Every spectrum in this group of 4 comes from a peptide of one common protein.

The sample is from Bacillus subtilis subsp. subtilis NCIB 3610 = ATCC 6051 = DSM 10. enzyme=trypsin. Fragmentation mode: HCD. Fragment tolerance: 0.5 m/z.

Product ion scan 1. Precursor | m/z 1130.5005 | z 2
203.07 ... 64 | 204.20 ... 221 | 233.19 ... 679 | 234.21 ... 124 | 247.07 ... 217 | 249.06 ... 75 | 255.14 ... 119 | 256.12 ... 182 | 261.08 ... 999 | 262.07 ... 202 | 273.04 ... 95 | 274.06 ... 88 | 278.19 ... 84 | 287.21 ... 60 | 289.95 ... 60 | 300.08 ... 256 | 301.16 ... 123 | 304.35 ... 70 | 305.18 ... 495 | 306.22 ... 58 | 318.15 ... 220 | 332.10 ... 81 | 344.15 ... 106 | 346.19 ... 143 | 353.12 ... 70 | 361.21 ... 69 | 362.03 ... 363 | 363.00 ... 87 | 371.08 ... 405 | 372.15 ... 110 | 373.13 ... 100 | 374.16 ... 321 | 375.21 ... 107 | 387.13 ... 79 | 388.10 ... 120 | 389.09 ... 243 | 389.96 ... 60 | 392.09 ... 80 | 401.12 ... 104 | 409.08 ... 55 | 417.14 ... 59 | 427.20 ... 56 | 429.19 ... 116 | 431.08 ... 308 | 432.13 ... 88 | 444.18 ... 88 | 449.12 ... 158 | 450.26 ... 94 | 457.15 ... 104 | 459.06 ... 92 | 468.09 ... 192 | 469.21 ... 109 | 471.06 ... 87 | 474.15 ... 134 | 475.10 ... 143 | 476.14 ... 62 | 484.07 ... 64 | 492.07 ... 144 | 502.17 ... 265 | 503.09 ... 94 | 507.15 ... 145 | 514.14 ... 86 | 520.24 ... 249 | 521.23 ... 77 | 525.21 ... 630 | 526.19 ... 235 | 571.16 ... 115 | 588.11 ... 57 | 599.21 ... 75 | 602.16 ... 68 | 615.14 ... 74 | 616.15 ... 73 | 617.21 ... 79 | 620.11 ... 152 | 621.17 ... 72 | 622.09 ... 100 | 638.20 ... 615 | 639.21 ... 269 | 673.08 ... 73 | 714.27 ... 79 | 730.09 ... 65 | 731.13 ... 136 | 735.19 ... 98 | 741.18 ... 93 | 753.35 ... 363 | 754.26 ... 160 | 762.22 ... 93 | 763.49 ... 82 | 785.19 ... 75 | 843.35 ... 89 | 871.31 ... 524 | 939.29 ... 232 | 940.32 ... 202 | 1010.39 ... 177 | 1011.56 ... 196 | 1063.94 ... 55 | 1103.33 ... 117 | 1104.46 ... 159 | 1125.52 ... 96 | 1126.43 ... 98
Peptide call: MDDSAPYIGANDAWDLGYTGK
Conf.: 99%
Ions assigned: 204.20: y(2)+ | 247.07: b(2)+ | 287.21: y(3)-H2O+ | 305.18: y(3)+ | 344.15: b(3)-H2O+ | 362.03: b(3)+ | 363.00: b(3)+ isotope | 431.08: b(4)-H2O+ | 432.13: b(4)-H2O+ isotope | 449.12: b(4)+ | 468.09: y(4)+ | 492.07: a(5)+ | 502.17: b(5)-H2O+ | 503.09: b(5)-H2O+ isotope | 520.24: b(5)+ | 521.23: b(5)+ isotope | 525.21: y(5)+ | 526.19: y(5)+ isotope | 599.21: b(6)-H2O+ | 617.21: b(6)+ | 638.20: y(6)+ | 639.21: y(6)+ isotope | 753.35: y(7)+ | 754.26: y(7)+ isotope | 762.22: b(7)-H2O+ | 871.31: y(16)++ | 939.29: y(8)+ | 1010.39: y(9)+ | 1125.52: y(10)+

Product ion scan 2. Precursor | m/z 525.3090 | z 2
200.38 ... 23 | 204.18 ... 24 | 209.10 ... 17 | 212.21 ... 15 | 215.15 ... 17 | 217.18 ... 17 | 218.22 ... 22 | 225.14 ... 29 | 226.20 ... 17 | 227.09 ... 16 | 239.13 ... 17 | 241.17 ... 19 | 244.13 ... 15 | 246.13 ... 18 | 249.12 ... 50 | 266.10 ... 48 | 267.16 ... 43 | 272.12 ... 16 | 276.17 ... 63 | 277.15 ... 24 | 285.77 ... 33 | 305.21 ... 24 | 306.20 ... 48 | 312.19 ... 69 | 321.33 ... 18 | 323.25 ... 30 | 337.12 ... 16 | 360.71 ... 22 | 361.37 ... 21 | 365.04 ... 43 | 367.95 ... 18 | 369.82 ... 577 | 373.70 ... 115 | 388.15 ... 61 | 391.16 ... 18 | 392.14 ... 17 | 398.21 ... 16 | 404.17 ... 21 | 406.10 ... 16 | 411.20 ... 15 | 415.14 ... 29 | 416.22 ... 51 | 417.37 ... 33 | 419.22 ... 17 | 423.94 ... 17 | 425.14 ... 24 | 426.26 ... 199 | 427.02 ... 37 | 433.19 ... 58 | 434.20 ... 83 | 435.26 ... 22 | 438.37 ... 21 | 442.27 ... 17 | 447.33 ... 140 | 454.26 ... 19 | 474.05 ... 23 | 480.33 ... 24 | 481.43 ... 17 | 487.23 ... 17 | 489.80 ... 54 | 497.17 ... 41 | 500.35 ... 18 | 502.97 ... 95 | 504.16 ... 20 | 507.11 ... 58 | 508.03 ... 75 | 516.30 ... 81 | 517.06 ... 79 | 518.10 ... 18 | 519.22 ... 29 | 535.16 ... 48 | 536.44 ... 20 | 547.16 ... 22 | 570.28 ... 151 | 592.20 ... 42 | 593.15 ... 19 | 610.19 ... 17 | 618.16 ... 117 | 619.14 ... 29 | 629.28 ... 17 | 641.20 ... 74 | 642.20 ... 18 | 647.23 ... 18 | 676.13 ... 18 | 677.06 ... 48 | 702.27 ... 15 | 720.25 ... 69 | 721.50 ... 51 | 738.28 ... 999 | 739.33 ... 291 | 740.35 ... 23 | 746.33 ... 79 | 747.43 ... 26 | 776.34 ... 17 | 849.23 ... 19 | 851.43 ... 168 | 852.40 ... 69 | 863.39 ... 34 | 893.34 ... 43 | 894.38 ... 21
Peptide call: VVIPAHQTGK
Conf.: 99%
Ions assigned: 204.18: y(2)+ | 305.21: y(3)+ | 312.19: b(3)+ | 369.82: y(7)++ | 373.70: b(7)++ | 415.14: y(4)-H2O+ | 416.22: y(4)-NH3+ | 426.26: y(8)++ | 433.19: y(4)+ | 480.33: b(5)+ | 516.30: precursor-H2O++ | 570.28: y(5)+ | 641.20: y(6)+ | 642.20: y(6)+ isotope | 738.28: y(7)+ | 739.33: y(7)+ isotope | 851.43: y(8)+ | 852.40: y(8)+ isotope

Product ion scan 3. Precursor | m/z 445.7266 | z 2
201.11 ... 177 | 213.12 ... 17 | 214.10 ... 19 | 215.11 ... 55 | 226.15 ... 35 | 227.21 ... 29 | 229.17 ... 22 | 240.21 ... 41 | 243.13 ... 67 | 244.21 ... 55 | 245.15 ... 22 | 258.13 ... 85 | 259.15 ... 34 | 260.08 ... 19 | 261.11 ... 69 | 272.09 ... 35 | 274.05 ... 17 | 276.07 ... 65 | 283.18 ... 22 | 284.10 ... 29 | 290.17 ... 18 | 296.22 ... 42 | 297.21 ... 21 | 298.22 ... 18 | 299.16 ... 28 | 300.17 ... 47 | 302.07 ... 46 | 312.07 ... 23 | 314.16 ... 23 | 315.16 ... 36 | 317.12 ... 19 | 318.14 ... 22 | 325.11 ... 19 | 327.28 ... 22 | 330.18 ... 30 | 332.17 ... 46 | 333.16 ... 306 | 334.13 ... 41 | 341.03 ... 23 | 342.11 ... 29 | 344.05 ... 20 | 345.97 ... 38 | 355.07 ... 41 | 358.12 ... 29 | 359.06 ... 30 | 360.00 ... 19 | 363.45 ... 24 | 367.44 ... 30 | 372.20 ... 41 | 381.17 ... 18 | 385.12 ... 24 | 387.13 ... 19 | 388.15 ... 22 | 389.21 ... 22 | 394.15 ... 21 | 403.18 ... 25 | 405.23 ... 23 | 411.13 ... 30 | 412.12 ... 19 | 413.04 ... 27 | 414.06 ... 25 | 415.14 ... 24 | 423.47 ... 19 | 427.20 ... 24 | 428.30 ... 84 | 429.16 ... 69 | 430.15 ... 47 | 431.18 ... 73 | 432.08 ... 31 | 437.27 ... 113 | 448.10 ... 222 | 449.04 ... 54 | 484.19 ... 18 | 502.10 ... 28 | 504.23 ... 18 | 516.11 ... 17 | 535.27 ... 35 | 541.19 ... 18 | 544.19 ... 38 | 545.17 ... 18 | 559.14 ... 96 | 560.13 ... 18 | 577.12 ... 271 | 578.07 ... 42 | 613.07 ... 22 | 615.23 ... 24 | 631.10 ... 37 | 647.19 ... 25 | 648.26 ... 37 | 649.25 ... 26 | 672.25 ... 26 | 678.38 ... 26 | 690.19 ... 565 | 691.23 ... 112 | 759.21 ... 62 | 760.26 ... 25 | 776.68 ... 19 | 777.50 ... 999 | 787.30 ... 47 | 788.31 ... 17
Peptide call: LSLEDGEK
Conf.: 99%
Ions assigned: 201.11: b(2)+ | 258.13: y(2)-H2O+ | 276.07: y(2)+ | 296.22: b(3)-H2O+ | 314.16: b(3)+ | 333.16: y(3)+ | 448.10: y(4)+ | 449.04: y(4)+ isotope | 559.14: y(5)-H2O+ | 577.12: y(5)+ | 578.07: y(5)+ isotope | 615.23: b(6)+ | 672.25: y(6)-H2O+ | 690.19: y(6)+ | 691.23: y(6)+ isotope | 777.50: y(7)+

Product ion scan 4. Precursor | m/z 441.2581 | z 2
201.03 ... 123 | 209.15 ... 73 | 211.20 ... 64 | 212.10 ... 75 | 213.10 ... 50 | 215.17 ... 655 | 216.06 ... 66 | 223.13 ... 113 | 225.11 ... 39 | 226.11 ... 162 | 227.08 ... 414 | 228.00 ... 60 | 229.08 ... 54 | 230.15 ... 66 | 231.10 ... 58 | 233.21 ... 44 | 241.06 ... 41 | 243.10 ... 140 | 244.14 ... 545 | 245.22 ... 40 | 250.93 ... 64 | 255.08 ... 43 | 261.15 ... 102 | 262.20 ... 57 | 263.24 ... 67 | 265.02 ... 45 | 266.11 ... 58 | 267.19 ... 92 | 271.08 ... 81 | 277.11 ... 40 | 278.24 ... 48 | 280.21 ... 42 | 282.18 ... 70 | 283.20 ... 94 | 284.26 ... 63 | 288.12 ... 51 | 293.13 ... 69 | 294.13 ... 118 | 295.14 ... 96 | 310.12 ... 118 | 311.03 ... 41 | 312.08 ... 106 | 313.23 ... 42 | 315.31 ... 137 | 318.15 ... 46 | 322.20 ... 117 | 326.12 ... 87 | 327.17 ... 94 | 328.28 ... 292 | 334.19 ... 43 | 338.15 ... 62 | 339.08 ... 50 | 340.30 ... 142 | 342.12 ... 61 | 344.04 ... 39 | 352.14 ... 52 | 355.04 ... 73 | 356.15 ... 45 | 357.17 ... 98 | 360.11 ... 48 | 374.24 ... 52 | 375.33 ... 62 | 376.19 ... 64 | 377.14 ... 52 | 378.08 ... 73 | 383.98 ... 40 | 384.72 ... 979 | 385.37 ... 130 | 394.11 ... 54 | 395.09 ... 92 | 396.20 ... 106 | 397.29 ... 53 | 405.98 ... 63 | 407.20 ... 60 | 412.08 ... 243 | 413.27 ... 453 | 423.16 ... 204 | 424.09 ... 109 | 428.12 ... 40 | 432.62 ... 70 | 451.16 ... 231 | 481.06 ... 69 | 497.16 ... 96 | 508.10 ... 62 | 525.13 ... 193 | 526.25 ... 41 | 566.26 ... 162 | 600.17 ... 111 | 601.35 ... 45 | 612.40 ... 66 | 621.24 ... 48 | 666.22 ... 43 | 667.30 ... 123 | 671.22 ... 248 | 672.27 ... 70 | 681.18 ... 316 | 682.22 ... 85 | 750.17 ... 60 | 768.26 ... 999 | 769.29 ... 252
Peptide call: LPANEIPK
Conf.: 95%
Ions assigned: 226.11: y(2)-H2O+ | 244.14: y(2)+ | 282.18: b(3)+ | 357.17: y(3)+ | 378.08: b(4)-H2O+ | 384.72: y(7)++ | 396.20: b(4)+ | 508.10: b(5)-NH3+ | 525.13: b(5)+ | 526.25: b(5)+ isotope | 600.17: y(5)+ | 601.35: y(5)+ isotope | 621.24: b(6)-NH3+ | 671.22: y(6)+ | 672.27: y(6)+ isotope | 768.26: y(7)+ | 769.29: y(7)+ isotope

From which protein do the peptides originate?
Minor extracellular protease Vpr (vpr, P29141).

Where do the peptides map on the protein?
LPANEIPK (117-124), MDDSAPYIGANDAWDLGYTGK (161-181), LSLEDGEK (453-460), VVIPAHQTGK (654-663).

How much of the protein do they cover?
47 of 806 residues covered (6%).